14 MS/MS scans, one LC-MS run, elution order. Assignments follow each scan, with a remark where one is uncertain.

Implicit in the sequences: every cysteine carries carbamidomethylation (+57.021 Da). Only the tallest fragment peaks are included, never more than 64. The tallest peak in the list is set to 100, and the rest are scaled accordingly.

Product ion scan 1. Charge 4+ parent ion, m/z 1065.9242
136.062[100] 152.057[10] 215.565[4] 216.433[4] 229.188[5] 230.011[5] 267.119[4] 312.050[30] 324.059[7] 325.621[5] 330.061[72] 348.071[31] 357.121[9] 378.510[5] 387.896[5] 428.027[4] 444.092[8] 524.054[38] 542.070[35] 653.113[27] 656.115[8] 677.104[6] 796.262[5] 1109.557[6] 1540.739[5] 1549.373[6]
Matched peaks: none made
Candidates: no confident match
Precursor neutral mass: 4259.668 Da

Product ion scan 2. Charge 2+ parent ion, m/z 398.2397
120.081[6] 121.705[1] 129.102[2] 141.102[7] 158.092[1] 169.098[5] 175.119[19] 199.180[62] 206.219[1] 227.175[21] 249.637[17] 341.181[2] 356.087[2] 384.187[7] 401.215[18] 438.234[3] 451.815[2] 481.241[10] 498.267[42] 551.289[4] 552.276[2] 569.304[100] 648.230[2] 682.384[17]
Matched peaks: 141.102 int. AP-CO | 158.092 y1-NH3 | 169.098 int. AP | 175.119 y1 | 199.180 a2 | 227.175 b2 | 249.637 y4^2 | 384.187 y3-NH3 | 401.215 y3 | 481.241 y4-NH3 | 498.267 y4 | 551.289 y5-H2O | 552.276 y5-NH3 | 569.304 y5 | 682.384 y6
Candidates: {"IIAPPER": "95%"}
Matched intensity: 94%; Backbone bonds with an ion: 5 of 6; Precursor neutral mass: 794.465 Da; Order not shown by the fragments: P5-E6

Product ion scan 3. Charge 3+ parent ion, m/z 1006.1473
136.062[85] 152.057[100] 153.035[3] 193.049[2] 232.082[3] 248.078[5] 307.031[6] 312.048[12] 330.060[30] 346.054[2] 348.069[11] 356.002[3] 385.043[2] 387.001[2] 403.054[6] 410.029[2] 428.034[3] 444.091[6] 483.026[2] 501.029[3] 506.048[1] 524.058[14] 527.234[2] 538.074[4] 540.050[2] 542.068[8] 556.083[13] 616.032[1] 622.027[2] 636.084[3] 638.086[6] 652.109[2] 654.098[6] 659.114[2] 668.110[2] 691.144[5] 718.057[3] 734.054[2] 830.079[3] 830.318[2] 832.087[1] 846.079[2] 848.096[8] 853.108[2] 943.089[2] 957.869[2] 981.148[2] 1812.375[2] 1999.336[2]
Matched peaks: none made
Candidates: unidentified
Precursor neutral mass: 3015.420 Da

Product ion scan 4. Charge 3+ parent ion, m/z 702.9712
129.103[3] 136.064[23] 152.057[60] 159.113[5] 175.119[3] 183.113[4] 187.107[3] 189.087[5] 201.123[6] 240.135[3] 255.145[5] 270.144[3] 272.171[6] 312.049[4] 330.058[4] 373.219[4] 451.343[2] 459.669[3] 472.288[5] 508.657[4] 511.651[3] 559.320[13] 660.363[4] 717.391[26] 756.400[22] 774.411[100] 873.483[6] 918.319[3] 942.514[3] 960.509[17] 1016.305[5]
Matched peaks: 159.113 int. SV-CO | 175.119 y1 | 183.113 int. SL-H2O | 187.107 int. SV | 189.087 b2 | 201.123 int. SL | 255.145 y2-NH3 | 272.171 y2 | 373.219 y3 | 472.288 y4 | 559.320 y5 | 660.363 y6 | 717.391 y7 | 756.400 y8-H2O | 774.411 y8 | 873.483 y9 | 960.509 y10 | 1016.305 b9-H2O
Candidates: {"TSS(ph)TCSNESLSVGGTSVTPR": "35%", "TSSTCS(ph)NESLSVGGTSVTPR": "30%", "TSST(ph)CSNESLSVGGTSVTPR": "20%", "TSSTCSNES(ph)LSVGGTSVTPR": "10%"}
The doubt is over which residue is modified.
Precursor neutral mass: 2105.892 Da

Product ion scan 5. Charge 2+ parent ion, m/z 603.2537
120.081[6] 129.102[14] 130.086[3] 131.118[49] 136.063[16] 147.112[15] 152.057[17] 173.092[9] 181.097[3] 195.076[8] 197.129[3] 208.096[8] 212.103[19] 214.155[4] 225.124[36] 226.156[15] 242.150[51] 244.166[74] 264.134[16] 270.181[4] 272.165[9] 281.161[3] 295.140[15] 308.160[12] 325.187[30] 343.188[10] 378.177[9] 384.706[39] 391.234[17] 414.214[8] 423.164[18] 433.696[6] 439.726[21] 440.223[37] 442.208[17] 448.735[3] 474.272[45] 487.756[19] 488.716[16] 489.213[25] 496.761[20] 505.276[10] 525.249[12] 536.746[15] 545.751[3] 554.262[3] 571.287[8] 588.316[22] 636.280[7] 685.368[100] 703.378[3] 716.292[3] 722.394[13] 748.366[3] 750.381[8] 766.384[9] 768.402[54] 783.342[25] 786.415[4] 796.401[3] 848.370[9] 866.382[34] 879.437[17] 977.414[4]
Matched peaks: 120.081 imm F | 129.102 y1-H2O | 130.086 y1-NH3 | 147.112 y1 | 212.103 int. PN | 214.155 a2 | 225.124 b2-NH3 | 226.156 y2-H2O | 242.150 b2 | 244.166 y2 | 325.187 b3-H3PO4 | 343.188 y6-H3PO4^2 | 391.234 y3 | 423.164 b3 | 433.696 y7-H3PO4^2 | 474.272 y4-H3PO4 | 554.262 p-H3PO4^2 | 588.316 y5-H3PO4 | 685.368 y6-H3PO4 | 783.342 y6 | 866.382 y7-H3PO4
Candidates: {"LQT(ph)PNT(ph)FPK": "98%"}
Matched intensity: 49%; Backbone bonds with an ion: 5 of 8; Precursor neutral mass: 1204.493 Da; Order not shown by the fragments: L1-Q2, P4-T6

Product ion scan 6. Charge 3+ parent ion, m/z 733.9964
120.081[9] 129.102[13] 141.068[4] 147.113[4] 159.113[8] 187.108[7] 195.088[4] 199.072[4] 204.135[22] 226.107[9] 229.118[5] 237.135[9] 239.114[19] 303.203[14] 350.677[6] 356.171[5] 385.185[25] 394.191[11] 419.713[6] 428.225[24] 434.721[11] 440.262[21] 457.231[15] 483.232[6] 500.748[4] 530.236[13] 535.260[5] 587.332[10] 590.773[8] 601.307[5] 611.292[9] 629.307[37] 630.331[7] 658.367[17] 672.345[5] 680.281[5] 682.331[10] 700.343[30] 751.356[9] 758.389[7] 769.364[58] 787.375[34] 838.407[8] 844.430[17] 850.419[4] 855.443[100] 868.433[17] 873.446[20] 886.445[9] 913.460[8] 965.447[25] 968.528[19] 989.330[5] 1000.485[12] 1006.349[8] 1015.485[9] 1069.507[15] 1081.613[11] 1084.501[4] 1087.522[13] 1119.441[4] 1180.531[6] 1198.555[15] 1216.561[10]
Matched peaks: 120.081 imm F | 129.102 y1-H2O | 147.113 y1 | 187.108 y2-NH3 | 204.135 y2 | 229.118 int. VE | 237.135 int. HV | 239.114 b2 | 303.203 y3 | 350.677 b7^2 | 356.171 int. AFH | 385.185 b8-H2O^2 | 394.191 b8^2 | 434.721 b9-H2O^2 | 440.262 y4 | 457.231 y9-H3PO4^2 | 500.748 y10-H3PO4^2 | 530.236 b5 | 587.332 y5 | 601.307 a6 | 611.292 b6-H2O | 629.307 b6 | 658.367 y6 | 672.345 a7 | 682.331 b7-H2O | 700.343 b7 | 769.364 b8-H2O | 787.375 b8 | 844.430 y8 | 868.433 b9-H2O | 886.445 b9 | 913.460 y9-H3PO4 | 1000.485 y10-H3PO4 | 1015.485 b10 | 1084.501 b11-H2O | 1087.522 y11-H3PO4 | 1216.561 y12-H3PO4
Candidates: {"HTFSGVASVESSS(ph)GEAFHVGK": "95%"}
Matched intensity: 60%; Backbone bonds with an ion: 14 of 20; Precursor neutral mass: 2198.967 Da; Order not shown by the fragments: H1-T2, F3-G5, S11-S13, G14-E15

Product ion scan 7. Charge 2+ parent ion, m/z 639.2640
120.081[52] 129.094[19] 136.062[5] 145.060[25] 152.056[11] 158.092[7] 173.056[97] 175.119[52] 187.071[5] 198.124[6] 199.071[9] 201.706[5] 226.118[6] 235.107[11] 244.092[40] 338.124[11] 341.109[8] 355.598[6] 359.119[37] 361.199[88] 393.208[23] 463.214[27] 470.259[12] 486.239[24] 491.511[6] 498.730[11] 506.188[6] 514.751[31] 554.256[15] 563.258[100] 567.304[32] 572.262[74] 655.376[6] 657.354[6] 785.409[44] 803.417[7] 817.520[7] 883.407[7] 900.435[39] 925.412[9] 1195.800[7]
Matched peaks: none made
Candidates: no peptide assigned
Precursor neutral mass: 1276.513 Da

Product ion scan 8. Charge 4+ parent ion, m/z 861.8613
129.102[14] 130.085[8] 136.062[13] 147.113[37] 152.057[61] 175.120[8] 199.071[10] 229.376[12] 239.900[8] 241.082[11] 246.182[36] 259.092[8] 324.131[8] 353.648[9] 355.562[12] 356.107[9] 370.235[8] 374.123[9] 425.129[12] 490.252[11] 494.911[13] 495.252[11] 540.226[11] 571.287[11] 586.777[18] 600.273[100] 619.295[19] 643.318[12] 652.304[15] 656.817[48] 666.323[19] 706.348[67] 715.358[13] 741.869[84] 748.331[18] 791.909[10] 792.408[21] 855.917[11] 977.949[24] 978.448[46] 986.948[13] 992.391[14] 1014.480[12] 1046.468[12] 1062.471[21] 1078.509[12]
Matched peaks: none made
Candidates: unknown
Precursor neutral mass: 3443.416 Da

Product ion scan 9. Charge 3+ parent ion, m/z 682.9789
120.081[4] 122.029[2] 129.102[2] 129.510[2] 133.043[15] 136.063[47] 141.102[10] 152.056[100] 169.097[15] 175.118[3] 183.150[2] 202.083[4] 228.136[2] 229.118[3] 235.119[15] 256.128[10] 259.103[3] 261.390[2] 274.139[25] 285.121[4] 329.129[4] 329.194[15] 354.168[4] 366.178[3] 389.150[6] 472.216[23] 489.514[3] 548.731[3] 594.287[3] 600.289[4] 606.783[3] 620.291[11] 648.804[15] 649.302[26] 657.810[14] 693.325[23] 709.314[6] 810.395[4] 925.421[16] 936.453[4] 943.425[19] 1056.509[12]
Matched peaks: 133.043 imm C(cam) | 141.102 int. PA-CO | 169.097 int. PA | 202.083 int. NS | 228.136 int. IN | 229.118 int. DI | 235.119 b2 | 256.128 y3-H2O | 259.103 int. NSG | 274.139 y3 | 329.129 int. CPA | 354.168 b3-H2O | 366.178 int. HDI | 389.150 int. VEC | 472.216 b8^2 | 600.289 b5 | 620.291 b11-H2O^2 | 648.804 b12-H2O^2 | 657.810 b12^2 | 693.325 b13^2 | 810.395 b7-H2O | 925.421 b8-H2O | 943.425 b8 | 1056.509 b9
Candidates: {"HPHDIIDDINSGAVECPAS": "90%"}
Matched intensity: 53%; Backbone bonds with an ion: 7 of 18; Precursor neutral mass: 2045.915 Da; Order not shown by the fragments: H1-P2, H3-I5, I6-D8, N10-G12, V14-C16, P17-S19

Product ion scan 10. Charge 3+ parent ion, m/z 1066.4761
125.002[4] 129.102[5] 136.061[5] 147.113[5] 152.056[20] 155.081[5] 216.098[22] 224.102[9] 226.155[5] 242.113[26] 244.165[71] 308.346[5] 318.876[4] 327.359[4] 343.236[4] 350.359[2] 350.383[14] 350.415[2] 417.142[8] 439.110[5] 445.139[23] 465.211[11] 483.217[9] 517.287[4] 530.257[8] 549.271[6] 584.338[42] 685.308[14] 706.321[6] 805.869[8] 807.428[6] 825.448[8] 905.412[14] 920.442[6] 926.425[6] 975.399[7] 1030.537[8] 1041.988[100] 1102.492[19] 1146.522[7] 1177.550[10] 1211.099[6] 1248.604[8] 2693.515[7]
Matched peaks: 129.102 y1-H2O | 147.113 y1 | 216.098 b2 | 224.102 int. PGS-H2O | 226.155 y2-H2O | 242.113 int. PGS | 244.165 y2 | 343.236 y3 | 483.217 int. PGSPGS | 584.338 y6 | 685.308 y15-H3PO4^2 | 805.869 y18-H3PO4^2 | 807.428 y9-H3PO4 | 905.412 y9 | 920.442 b9 | 926.425 y21-H3PO4^2 | 975.399 y21^2 | 1146.522 y12 | 1248.604 b12
Candidates: {"TNLTSQSSTTNLPGSPGSPGS(ph)PGSPGS(ph)PGSVPK": "70%", "TNLTSQSSTTNLPGSPGSPGS(ph)PGS(ph)PGSPGSVPK": "10%", "TNLTSQSSTTNLPGSPGS(ph)PGSPGSPGS(ph)PGSVPK": "5%", "something else": "15%"}
The doubt is over which residue is modified.
Precursor neutral mass: 3196.406 Da

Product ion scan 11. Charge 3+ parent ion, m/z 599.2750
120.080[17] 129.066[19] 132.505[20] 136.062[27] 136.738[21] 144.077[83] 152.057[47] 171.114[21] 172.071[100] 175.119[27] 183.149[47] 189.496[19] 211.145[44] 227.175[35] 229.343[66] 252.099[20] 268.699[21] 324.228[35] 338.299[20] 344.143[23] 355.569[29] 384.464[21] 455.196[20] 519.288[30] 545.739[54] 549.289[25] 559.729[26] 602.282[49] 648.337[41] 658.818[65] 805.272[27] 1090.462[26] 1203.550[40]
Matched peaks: none made
Candidates: no confident match
Precursor neutral mass: 1794.803 Da

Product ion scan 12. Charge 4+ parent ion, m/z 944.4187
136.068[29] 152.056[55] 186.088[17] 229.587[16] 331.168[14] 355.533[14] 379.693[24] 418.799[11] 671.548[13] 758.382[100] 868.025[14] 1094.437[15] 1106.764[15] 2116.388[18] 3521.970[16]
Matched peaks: 186.088 b2 | 331.168 y5^2 | 379.693 y6^2 | 758.382 y6
Candidates: {"GQPGNAYDGAGQPSAAYLSMSQGAVANANST(ph)PPPYER": "15%", "GQPGNAY(ph)DGAGQPSAAYLSMSQGAVANANSTPPPYER": "10%", "GQPGNAYDGAGQPSAAY(ph)LSMSQGAVANANSTPPPYER": "10%", "GQPGNAYDGAGQPSAAYLSMSQGAVANANS(ph)TPPPYER": "10%", "something else": "55%"}
The doubt is over which residue is modified.
Precursor neutral mass: 3773.646 Da

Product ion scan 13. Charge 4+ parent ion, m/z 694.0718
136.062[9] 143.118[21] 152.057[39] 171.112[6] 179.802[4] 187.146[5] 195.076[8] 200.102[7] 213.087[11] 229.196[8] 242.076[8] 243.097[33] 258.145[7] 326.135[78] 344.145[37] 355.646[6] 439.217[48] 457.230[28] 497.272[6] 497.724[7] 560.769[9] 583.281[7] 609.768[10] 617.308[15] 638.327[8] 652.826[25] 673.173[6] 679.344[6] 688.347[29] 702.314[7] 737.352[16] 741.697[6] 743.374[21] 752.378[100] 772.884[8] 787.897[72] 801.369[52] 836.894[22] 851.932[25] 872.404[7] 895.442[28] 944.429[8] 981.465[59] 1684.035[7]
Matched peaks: 143.118 int. GL-CO | 171.112 int. GL | 200.102 int. GAA | 243.097 b2 | 258.145 int. LSG | 326.135 b3-H2O | 344.145 b3 | 439.217 b4-H2O | 457.230 b4 | 560.769 y11-H3PO4^2 | 583.281 b6-H2O | 609.768 y11^2 | 617.308 y12-H3PO4^2 | 652.826 y13-H3PO4^2 | 688.347 y14-H3PO4^2 | 737.352 y14^2 | 752.378 y16-H3PO4^2 | 787.897 y17-H3PO4^2 | 801.369 y16^2 | 836.894 y17^2 | 851.932 y19-H3PO4^2 | 872.404 y18^2 | 895.442 y20-H3PO4^2 | 944.429 y20^2 | 981.465 y22-H3PO4^2
Candidates: {"(ac)-AETLSGLGDSGAAGAAALS(ph)SASSETGTRR": "40%", "(ac)-AETLSGLGDSGAAGAAALSS(ph)ASSETGTRR": "20%", "(ac)-AETLSGLGDSGAAGAAALSSAS(ph)SETGTRR": "10%", "(ac)-AETLSGLGDSGAAGAAALSSASS(ph)ETGTRR": "10%", "something else": "20%"}
The doubt is over which residue is modified.
Precursor neutral mass: 2772.258 Da

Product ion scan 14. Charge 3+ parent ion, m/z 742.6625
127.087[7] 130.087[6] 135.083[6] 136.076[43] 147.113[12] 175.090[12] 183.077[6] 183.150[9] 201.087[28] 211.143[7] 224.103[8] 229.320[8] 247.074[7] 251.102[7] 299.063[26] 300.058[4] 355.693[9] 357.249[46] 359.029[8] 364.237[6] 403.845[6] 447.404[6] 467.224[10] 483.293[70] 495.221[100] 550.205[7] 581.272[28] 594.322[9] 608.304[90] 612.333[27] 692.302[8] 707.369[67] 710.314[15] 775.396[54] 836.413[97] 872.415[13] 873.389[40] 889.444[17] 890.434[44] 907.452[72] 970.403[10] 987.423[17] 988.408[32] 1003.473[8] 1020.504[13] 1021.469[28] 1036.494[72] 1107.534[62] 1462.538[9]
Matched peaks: none made
Candidates: no confident match
Precursor neutral mass: 2224.966 Da

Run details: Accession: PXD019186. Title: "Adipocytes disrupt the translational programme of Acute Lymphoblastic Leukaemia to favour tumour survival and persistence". Organism of origin: Homo sapiens. Sample details: strain: Nalm-6; material: leukaemia cells isolated from co-culture; health: acute lymphoblastic leukaemia; medium: RPMI 1640 with 10% FBS; extract: phosphopeptides (TiO2 enrichment). The protease used was trypsin. Instrument used: Q Exactive.